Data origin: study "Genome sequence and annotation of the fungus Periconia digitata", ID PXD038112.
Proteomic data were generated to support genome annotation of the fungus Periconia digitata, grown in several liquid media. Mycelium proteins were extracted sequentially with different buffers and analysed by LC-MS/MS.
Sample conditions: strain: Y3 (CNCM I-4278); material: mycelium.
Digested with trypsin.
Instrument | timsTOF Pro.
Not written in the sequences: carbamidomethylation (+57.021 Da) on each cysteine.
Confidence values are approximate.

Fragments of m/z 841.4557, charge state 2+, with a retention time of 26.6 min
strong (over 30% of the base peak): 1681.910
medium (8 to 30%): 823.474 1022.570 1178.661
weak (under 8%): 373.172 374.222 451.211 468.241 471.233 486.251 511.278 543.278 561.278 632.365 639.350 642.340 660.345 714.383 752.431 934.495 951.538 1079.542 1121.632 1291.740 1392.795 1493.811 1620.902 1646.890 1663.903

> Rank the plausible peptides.
STTTIGVAQALGAHLNK
ID confidence: very strong, 99%
Also possible: n/a

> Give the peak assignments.
639.350 y6 | 752.431 y7 | 823.474 y8 | 951.538 y9 | 1022.570 y10 | 1121.632 y11 | 1178.661 y12 | 1291.740 y13 | 1392.795 y14 | 1493.811 y15 | 561.278 b6 | 660.345 b7 | 934.495 y9-NH3 | 373.172 b4-H2O | 486.251 b5-H2O | 543.278 b6-H2O | 642.340 b7-H2O | 1681.910 prec